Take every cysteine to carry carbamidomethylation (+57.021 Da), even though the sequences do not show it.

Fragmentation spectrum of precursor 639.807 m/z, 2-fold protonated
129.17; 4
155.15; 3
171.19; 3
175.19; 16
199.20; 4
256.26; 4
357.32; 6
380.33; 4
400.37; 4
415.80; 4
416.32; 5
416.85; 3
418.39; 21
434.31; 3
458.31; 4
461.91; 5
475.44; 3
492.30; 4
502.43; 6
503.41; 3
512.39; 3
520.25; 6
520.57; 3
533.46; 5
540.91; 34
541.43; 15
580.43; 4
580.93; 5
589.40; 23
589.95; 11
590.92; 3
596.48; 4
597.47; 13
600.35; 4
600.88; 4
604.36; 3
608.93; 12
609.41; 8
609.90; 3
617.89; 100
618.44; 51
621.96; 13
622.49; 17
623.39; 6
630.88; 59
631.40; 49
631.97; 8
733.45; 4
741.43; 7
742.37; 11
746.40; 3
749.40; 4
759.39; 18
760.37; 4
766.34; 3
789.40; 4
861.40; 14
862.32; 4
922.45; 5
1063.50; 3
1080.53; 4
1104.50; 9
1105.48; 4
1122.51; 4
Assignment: TPGTYPEDSRR
Match confidence: 0.99
Calculated mass: 1277.6000 Da | Bonds covered: 7 of 10 | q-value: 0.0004 | Species: Homo sapiens
Fragment matches: [(175.19, "y1"), (418.39, "y3"), (533.46, "y4"), (759.39, "y6"), (380.33, "y6^2+"), (922.45, "y7"), (461.91, "y7^2+"), (512.39, "y8^2+"), (1080.53, "y9"), (540.91, "y9^2+"), (199.20, "b2"), (256.26, "b3"), (357.32, "b4"), (520.25, "b5"), (746.40, "b7"), (861.40, "b8"), (1104.50, "b10"), (400.37, "y3-H2O"), (741.43, "y6-H2O"), (742.37, "y6-NH3"), (1063.50, "y9-NH3"), (171.19, "a2"), (492.30, "a5"), (589.40, "y10^2+ or a6"), (630.88, "prec-H2O^2+"), (760.37, "y6 isotope"), (862.32, "b8 isotope"), (1105.48, "b10 isotope")]

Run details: The sample is from Homo sapiens. Peptides were produced with trypsin as the protease. Acquisition details: instrument Orbitrap Fusion Lumos, fragmentation HCD. Expect fragment mass errors of up to 0.5 m/z.